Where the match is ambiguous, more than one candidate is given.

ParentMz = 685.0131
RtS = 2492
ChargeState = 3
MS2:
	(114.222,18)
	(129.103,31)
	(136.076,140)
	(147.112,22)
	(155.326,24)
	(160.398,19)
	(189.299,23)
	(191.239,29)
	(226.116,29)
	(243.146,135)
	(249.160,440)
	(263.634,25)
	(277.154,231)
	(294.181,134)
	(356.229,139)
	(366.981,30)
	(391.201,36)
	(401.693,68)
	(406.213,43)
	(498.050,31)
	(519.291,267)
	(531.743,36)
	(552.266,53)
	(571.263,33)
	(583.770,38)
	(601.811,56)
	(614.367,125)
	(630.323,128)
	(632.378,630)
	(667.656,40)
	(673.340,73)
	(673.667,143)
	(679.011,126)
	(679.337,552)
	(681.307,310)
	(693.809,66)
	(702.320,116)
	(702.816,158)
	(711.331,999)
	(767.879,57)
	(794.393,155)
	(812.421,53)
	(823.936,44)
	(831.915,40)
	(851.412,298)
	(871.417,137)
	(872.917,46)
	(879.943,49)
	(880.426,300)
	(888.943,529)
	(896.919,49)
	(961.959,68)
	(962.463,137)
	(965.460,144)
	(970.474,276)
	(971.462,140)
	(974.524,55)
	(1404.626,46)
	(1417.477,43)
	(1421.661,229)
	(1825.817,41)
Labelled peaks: {"147.11": "y1", "294.18": "y2", "552.27": "y4", "681.31": "y5", "794.39": "y6", "851.41": "y7", "965.46": "y8", "583.77": "y10++", "1421.66": "y13", "711.33": "y13++", "767.88": "y14++", "831.92": "y15++", "888.94": "y16++", "970.47": "y17++", "277.15": "b2", "391.20": "b3", "519.29": "b4", "632.38": "b5", "974.52": "b9", "601.81": "b11++", "630.32": "b12++", "880.43": "b16++", "129.10": "y1-H2O", "531.74": "y9-NH3++", "1404.63": "y13-NH3", "702.32": "y13-H2O++", "702.82": "y13-NH3++", "879.94": "y16-H2O++", "961.96": "y17-NH3++", "614.37": "b5-H2O", "871.42": "b16-H2O++", "249.16": "a2", "679.01": "parent-H2O+++", "679.34": "parent-NH3+++", "243.15": "int. NK", "356.23": "int. NKI", "136.08": "Y immonium", "962.46": "y17-NH3++ 13C"}
Putative IDs:
- IYNKIPGTSNNGLEEEFK 0.99
Calculated mass: 2052.0164 Da
Mass error: +0.5 ppm
Bond coverage: 14 of 17
Protein match: Receptor-type tyrosine-protein phosphatase alpha (PTPRA, P18433)
Residues: 521-538
Species: Homo sapiens
Residues whose order the peaks leave open: P6-T8

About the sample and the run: organism=Homo sapiens. The protein sample was treated with trypsin for digestion. Frag. method: HCD.